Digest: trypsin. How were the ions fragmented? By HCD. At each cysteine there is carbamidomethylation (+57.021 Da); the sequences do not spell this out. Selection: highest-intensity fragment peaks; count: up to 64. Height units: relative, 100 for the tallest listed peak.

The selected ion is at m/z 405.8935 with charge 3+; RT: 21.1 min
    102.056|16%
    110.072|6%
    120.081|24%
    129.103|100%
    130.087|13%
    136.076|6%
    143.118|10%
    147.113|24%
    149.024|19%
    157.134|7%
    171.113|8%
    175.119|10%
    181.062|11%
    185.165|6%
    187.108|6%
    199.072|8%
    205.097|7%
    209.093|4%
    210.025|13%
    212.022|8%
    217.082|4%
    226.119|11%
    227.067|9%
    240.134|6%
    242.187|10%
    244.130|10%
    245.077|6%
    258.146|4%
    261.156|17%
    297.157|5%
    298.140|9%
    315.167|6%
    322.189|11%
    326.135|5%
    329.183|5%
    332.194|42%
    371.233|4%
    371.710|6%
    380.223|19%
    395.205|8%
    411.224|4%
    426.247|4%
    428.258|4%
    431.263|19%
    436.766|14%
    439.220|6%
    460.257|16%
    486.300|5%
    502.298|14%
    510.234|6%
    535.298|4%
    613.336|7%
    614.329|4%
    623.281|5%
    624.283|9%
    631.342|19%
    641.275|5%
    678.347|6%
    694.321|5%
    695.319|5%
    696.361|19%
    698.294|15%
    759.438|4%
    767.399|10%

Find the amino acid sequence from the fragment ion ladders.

With m/z 405.8935 and charge 3+, the precursor has a neutral mass of 1214.659 Da.

Here is the y series, read from the C-terminus and starting from water plus a proton (19.018):
y1 147.113: +128.095 = K
y2 261.156: +114.043 = N
y3 332.194: +71.038 = A
y4 431.263: +99.069 = V
y5 502.298: +71.035 = A
y6 631.342: +129.044 = E
y7 759.438: +128.096 = K
Whole peptide (MH+) minus the last y ion: 456.23 = an unread stretch

The steps fix [456.23]KEAVANK, where a mass stands for residues that they leave open.

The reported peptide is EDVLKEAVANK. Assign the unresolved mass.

456.23 = EDVL (calculated 456.222)
The whole peptide comes to 1214.651 Da, against 1214.659 measured.

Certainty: secure, 99%
Peak assignments: 147.113 y1, 261.156 y2, 332.194 y3, 431.263 y4, 502.298 y5, 631.342 y6, 759.438 y7, 380.223 y7 2+, 436.766 y8 2+, 486.300 y9 2+, 245.077 b2, 129.103 y1-H2O, 130.087 y1-NH3, 244.130 y2-NH3, 315.167 y3-NH3, 613.336 y6-H2O, 371.710 y7-NH3 2+, 535.298 y10-NH3 2+, 227.067 b2-H2O, 326.135 b3-H2O, 439.220 b4-H2O, 696.361 b6-H2O, 767.399 b7-H2O, 102.056 a1, 217.082 a2, 143.118 internal AV-CO, 171.113 internal AV, 240.134 internal KE-H2O, 242.187 internal LK, 258.146 internal KE, 329.183 internal KEA, 371.233 internal LKE